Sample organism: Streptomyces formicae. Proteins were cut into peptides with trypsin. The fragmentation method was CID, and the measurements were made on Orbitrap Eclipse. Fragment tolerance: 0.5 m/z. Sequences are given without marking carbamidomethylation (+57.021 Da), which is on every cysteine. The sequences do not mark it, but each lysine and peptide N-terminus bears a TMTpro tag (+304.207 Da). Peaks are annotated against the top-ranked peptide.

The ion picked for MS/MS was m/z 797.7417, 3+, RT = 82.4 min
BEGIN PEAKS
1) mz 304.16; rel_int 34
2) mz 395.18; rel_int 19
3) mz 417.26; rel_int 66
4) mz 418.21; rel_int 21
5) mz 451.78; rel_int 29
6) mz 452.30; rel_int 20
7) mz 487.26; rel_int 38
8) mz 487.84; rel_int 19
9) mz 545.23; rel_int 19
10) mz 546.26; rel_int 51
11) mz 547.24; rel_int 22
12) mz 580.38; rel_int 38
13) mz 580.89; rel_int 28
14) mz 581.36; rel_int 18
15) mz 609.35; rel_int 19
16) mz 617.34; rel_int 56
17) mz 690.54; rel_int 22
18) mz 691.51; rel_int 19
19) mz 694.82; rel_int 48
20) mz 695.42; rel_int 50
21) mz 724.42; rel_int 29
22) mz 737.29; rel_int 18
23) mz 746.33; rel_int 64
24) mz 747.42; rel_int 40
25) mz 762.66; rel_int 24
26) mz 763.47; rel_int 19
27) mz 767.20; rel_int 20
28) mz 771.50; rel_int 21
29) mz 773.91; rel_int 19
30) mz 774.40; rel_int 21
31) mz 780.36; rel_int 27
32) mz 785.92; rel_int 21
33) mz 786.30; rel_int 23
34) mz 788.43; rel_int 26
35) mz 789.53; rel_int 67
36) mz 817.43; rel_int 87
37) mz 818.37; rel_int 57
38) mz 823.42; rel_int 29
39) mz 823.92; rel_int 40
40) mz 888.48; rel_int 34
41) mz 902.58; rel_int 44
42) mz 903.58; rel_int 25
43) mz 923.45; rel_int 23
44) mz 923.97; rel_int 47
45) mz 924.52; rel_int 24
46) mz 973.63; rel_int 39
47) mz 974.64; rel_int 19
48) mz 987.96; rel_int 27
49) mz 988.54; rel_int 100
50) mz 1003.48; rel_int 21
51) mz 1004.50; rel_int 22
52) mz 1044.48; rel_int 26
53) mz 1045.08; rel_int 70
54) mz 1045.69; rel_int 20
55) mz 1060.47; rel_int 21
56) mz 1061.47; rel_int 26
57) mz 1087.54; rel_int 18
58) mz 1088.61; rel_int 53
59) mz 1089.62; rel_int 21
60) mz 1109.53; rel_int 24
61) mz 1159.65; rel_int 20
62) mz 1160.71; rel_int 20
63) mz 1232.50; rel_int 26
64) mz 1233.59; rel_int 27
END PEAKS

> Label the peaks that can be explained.
304.16 y2 +ER; 417.26 y3 +I; 546.26 y4 +E; 617.34 y5 +A; 746.33 y6 +E; 817.43 y7 +A; 1003.48 y8 +W; 1060.47 y9 +G; 1232.50 y11 +GD; 690.54 b5; 789.53 b6 +V; 902.58 b7 +I; 973.63 b8 +A; 1088.61 b9 +D; 1159.65 b10 +A; 580.38 b10++; 609.35 b11++ +G; 694.82 b13++ +DG; 823.92 b15++ +WA; 923.45 b17++ +EA; 987.96 b18++ +E; 1044.48 b19++ +I; 1109.53 b20++ +E; 771.50 b6-H2O; 418.21 y3 M+1; 547.24 y4 M+1; 747.42 y6 M+1; 818.37 y7 M+1; 903.58 b7 M+1; 974.64 b8 M+1; 1089.62 b9 M+1

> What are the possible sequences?
1. TGGGLVIADAGDGWAEAEIER, very high

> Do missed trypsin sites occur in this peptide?
It has none.

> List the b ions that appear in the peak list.
b5, b6, b7, b8, b9, b10, b11, b13, b15, b17, b18, b19 and b20.